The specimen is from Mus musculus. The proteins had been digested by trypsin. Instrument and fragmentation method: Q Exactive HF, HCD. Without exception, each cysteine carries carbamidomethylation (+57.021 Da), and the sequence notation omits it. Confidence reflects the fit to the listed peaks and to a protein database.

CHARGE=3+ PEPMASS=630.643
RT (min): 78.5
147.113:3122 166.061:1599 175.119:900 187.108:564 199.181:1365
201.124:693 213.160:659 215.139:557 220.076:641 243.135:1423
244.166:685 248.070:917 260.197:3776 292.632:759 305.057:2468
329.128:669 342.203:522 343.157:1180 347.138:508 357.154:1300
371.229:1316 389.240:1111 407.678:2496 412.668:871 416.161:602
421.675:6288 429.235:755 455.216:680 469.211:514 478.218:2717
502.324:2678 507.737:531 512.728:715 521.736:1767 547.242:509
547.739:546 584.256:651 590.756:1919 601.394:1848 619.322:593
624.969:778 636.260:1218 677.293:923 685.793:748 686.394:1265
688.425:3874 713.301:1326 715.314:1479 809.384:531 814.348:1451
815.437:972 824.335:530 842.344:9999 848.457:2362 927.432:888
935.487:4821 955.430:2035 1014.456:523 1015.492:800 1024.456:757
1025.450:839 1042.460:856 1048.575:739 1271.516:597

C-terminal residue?
Lysine, symbol K.

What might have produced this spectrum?
1. (fo)-HFRDEELSCSVLELK	probable

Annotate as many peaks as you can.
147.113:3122 [y1] 166.061:1599 [b1] 175.119:900 [?] 187.108:564 [internal SV] 199.181:1365 [?]
201.124:693 [internal LS] 213.160:659 [internal VL] 215.139:557 [internal EL-CO] 220.076:641 [internal SC-CO] 243.135:1423 [internal EL]
244.166:685 [?] 248.070:917 [internal SC] 260.197:3776 [y2] 292.632:759 [b4^2] 305.057:2468 [?]
329.128:669 [internal CSV-H2O] 342.203:522 [internal VLE] 343.157:1180 [?] 347.138:508 [internal CSV] 357.154:1300 [b5^2]
371.229:1316 [y3-H2O] 389.240:1111 [y3] 407.678:2496 [?] 412.668:871 [b6-H2O^2] 416.161:602 [?]
421.675:6288 [b6^2] 429.235:755 [internal SVLE] 455.216:680 [?] 469.211:514 [b7-H2O^2] 478.218:2717 [b7^2]
502.324:2678 [y4] 507.737:531 [?] 512.728:715 [b8-H2O^2] 521.736:1767 [b8^2] 547.242:509 [?]
547.739:546 [?] 584.256:651 [b4] 590.756:1919 [?] 601.394:1848 [y5] 619.322:593 [?]
624.969:778 [prec-NH3^3] 636.260:1218 [b10-H2O^2] 677.293:923 [?] 685.793:748 [b11-H2O^2] 686.394:1265 [?]
688.425:3874 [y6] 713.301:1326 [b5] 715.314:1479 [?] 809.384:531 [?] 814.348:1451 [a6]
815.437:972 [?] 824.335:530 [b6-H2O] 842.344:9999 [b6] 848.457:2362 [y7] 927.432:888 [a7]
935.487:4821 [y8] 955.430:2035 [b7] 1014.456:523 [?] 1015.492:800 [?] 1024.456:757 [b8-H2O]
1025.450:839 [b8-H2O 13C] 1042.460:856 [b8] 1048.575:739 [y9] 1271.516:597 [b10-H2O]